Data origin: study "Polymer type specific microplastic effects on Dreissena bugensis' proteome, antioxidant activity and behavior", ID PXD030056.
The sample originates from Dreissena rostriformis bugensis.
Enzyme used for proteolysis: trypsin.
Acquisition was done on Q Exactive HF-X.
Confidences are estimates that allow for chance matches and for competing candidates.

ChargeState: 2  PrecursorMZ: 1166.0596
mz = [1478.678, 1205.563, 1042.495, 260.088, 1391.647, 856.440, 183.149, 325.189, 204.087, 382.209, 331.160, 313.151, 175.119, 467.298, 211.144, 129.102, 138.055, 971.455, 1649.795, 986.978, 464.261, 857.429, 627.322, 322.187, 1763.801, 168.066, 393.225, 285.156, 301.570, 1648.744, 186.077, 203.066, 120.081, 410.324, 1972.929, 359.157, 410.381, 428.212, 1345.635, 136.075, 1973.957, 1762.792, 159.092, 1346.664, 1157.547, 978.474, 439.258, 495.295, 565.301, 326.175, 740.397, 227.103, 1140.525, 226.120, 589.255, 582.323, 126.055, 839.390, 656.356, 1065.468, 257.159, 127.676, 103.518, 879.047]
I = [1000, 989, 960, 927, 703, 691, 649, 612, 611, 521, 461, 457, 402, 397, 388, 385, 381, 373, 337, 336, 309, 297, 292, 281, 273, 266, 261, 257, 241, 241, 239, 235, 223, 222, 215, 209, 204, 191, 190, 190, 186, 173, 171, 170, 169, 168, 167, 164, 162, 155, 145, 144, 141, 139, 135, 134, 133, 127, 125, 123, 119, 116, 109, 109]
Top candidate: SDGVPINGLSWYADQTYAAFR
Assignment confidence: 0.99
PTMs: none
Elemental formula: C106H151N27O33
Explained intensity: 66%
Bonds covered: 16 of 20
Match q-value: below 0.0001
From protein: Uncharacterized protein (DPMN_053241, A0A9D4CND3)
Position in protein: 178-198
Residues the ladder does not order: S1-D2, P5-I6, G8-L9, Q15-T16
Peaks accounted for: 1478.678: y12; 1205.563: y10; 1042.495: y9; 260.088: b3; 1391.647: y11; 856.440: y7; 183.149: int PI-CO; 325.189: int PIN; 382.209: int PING; 331.160: a4; 175.119: y1; 211.144: int PI; 971.455: y8; 986.978: y17²⁺; 464.261: y4; 627.322: y5; 322.187: y2; 1763.801: y15 iso1; 393.225: y3; 285.156: int ING; 1648.744: y14; 203.066: b2; 120.081: imm(F); 1972.929: y17; 359.157: b4; 136.075: imm(Y); 1762.792: y15; 159.092: imm(W); 1157.547: parent-NH3²⁺; 978.474: y17-NH3²⁺; 495.295: int PINGL; 582.323: int PINGLS; 839.390: y7-NH3